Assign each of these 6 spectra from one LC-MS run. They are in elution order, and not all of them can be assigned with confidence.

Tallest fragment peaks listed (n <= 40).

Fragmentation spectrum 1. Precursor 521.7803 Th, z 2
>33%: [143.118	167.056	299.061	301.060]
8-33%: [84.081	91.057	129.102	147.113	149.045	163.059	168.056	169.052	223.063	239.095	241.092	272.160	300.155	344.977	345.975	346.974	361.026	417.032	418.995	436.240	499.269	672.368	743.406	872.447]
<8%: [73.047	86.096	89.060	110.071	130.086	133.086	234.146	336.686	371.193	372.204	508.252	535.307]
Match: [+57.0215]-LEAHVTTSK (probable)
Bond coverage: 7 of 8
Observed mass: 1041.546 Da
Ions assigned: 143.118: a1 | 272.160: a2 | 743.406: y7 | 300.155: b2 | 436.240: y4 | 129.102: y1-H2O | 872.447: y8 | 84.081: immonium K-NH3 | 672.368: y6 | 147.113: y1 | 508.252: b4 | 234.146: y2 | 371.193: b3 | 535.307: y5 | 372.204: y7++ | 110.071: immonium H | 86.096: immonium L/I | 130.086: y1-NH3 | 336.686: y6++

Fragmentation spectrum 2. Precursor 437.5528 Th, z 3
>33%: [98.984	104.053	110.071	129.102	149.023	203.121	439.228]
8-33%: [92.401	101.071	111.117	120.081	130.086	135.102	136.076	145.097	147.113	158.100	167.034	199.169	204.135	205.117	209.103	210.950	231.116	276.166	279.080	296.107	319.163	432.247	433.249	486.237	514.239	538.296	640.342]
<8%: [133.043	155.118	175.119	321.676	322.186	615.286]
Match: NRN[+0.9840]GATGTVYTR (likely) or N[+0.9840]RNGATGTVYTR (unlikely)
The doubt is over which residue is modified.
From protein: Replicative DNA helicase DnaB (dnaB, O25916)
Protein positions: 445-456
Observed mass: 1309.637 Da
Ions assigned under the best match: 439.228: y3 | 514.239: b5 | 538.296: y4 | 136.076: immonium Y | 276.166: y2 | 615.286: b6 | 175.119: y1

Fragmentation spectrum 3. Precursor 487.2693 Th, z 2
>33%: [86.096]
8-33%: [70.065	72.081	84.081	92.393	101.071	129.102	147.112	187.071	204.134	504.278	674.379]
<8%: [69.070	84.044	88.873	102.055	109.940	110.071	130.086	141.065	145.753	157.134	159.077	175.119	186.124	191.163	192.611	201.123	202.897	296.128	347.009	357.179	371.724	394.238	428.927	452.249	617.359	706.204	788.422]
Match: ADIGIK[+57.0215]DGK (possible) or ADIGIKD[+57.0215]GK (unlikely)
The doubt is over which residue is modified.
Observed mass: 972.524 Da
Ions assigned under the best match: 86.096: immonium L/I | 674.379: y6 | 129.102: y1-H2O | 204.134: y2 | 84.081: immonium K-NH3 | 147.112: y1 | 504.278: y4 | 187.071: b2 | 186.124: y2-H2O | 394.238: y7++ | 159.077: a2 | 452.249: b5-H2O | 617.359: y5 | 130.086: y1-NH3 | 357.179: b4

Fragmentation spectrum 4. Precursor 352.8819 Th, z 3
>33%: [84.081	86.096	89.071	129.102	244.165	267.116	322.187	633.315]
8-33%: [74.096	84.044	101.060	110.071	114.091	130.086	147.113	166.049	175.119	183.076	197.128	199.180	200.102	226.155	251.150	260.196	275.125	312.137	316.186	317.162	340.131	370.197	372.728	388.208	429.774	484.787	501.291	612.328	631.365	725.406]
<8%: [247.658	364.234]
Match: AQIIHHIPK (likely)
Observed mass: 1055.624 Da
Ions assigned: 86.096: immonium L/I | 244.165: y2 | 129.102: y1-H2O | 84.081: immonium K-NH3 | 110.071: immonium H | 388.208: int(IHH) | 200.102: b2 | 183.076: b2-NH3 | 147.113: y1 | 226.155: y2-H2O | 316.186: y5++ | 631.365: y5 | 484.787: y8-NH3++ | 130.086: y1-NH3 | 501.291: int(IIHH) | 372.728: y6++ | 84.044: immonium Q-NH3 | 364.234: int(IIH) | 247.658: y4++

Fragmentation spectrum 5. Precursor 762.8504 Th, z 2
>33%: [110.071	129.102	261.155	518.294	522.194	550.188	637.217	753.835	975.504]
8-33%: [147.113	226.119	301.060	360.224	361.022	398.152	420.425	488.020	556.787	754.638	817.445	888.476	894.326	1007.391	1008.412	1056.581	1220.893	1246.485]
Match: N[-17.0265]GEEHSAEGLGTVNK (likely)
Observed mass: 1523.686 Da
Ions assigned: 261.155: y2 | 550.188: b5 | 975.504: y10 | 129.102: y1-H2O | 637.217: b6 | 753.835: precursor-H2O++ | 522.194: a5 | 518.294: y5 | 110.071: immonium H | 556.787: y11++ | 147.113: y1 | 894.326: b9 | 888.476: y9 | 817.445: y8 | 1007.391: b10 | 360.224: y3

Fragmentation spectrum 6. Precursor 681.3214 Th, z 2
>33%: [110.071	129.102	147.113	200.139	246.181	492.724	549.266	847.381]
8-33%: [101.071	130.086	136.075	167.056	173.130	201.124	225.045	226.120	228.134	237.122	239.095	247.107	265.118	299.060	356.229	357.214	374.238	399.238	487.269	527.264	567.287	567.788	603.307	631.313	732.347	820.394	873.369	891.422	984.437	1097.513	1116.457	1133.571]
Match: YTIHDENN[+0.9840]QVK (probable)
Bond coverage: 9 of 10
From protein: Small ribosomal subunit protein uS17 (rpsQ, P66449)
Protein positions: 47-57
Observed mass: 1360.628 Da
Ions assigned: 492.724: y8++ | 147.113: y1 | 847.381: y7 | 200.139: int(QV-CO) | 110.071: immonium H | 129.102: y1-H2O | 246.181: y2 | 549.266: y9++ | 357.214: y3-NH3 | 984.437: y8 | 1116.457: b9 | 228.134: int(QV) | 247.107: b2-H2O | 265.118: b2 | 732.347: y6 | 873.369: b7 | 1097.513: y9 | 130.086: y1-NH3 | 101.071: immonium Q | 237.122: a2 | 374.238: y3 | 603.307: y5 | 136.075: immonium Y | 356.229: y3-H2O

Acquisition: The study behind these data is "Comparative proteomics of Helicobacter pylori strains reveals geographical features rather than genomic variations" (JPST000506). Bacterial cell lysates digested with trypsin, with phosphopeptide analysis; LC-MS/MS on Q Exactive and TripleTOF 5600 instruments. The sample: organism: Helicobacter pylori. Proteins were digested with trypsin.